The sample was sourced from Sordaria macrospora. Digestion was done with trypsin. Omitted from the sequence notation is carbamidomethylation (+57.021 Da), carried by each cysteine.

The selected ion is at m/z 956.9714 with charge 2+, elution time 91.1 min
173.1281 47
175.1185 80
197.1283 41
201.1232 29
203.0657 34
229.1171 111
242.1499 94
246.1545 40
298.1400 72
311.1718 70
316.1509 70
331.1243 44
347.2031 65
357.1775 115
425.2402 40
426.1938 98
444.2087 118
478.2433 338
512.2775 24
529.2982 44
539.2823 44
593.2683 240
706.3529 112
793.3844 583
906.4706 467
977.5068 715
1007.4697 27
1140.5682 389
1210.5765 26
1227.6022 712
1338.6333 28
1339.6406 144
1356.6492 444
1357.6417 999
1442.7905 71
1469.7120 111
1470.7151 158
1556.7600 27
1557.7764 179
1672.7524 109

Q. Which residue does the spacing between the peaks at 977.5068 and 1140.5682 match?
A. Delta = 163.0614; match: tyrosine (Y) (residue mass 163.0633).

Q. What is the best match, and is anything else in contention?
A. GALDSIESYALSIDMTAR [99%]

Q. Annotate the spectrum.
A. SI-CO internal (173.1281), y1 (175.1185), SI internal (201.1232), DS internal (203.0657), LD internal (229.1171), b3 (242.1499), y2 (246.1545), LDS-H2O internal (298.1400), LDS internal (316.1509), y3 (347.2031), b4 (357.1775), b5-H2O (426.1938), b5 (444.2087), y4 (478.2433), b6-H2O (539.2823), y5 (593.2683), y6 (706.3529), y7 (793.3844), y8 (906.4706), y9 (977.5068), b10 (1007.4697), y10 (1140.5682), y11-NH3 (1210.5765), y11 (1227.6022), y12-H2O (1338.6333), y12 (1356.6492), y14 (1556.7600)

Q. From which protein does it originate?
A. Fumarylacetoacetase-like C-terminal domain-containing protein (SMACR_02997, A0A8S8ZZJ4), residues 93 to 110.

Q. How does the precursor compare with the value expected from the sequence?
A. Theory gives m/z 956.9697; the error is then +1.8 ppm.

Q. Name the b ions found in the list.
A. b3, b4, b5 and b10.

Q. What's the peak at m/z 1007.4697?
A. It is b10 at m/z 1007.4697: the first 10 residues (GALDSIESYA), charge 1+.